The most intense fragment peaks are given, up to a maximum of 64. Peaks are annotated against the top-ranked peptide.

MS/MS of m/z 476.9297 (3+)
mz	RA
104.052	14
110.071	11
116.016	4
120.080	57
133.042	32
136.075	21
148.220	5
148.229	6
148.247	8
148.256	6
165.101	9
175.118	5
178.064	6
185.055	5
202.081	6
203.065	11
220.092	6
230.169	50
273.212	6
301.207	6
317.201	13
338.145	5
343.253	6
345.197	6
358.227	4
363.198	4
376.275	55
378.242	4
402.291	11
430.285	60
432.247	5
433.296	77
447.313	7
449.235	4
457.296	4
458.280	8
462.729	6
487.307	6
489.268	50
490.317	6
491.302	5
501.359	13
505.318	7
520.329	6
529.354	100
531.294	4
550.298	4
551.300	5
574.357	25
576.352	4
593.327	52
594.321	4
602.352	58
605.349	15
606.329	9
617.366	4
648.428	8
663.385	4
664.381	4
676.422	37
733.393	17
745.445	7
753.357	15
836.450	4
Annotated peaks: [(376.275, "y1"), (433.296, "y2"), (593.327, "y3"), (753.357, "y4"), (317.201, "b1"), (430.285, "b2"), (529.354, "b3"), (676.422, "b4"), (836.450, "b5"), (402.291, "a2"), (501.359, "a3"), (648.428, "a4"), (120.080, "imm(F)"), (133.042, "imm(C(cam))"), (230.169, "intact tag")]
Rank 1: (+229.16)-SLVFC(+57.02)C(+57.02)GK(+229.16)
How sure: very high
Chemical formula: C57[13C]8H107N13[15N]2O16S2; Monoisotopic mass: 1427.7671 Da; Precursor mass error: +0.1 ppm; Intensity explained: 57%; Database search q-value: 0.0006; Taxon: Felis catus; Measured neutral mass: 1427.767 Da

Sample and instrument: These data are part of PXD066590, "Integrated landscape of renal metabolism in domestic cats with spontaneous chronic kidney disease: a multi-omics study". Species: Felis catus. Recorded for this sample: material: kidney cortex. The digest was prepared with trypsin. Data were collected on Orbitrap Fusion Lumos.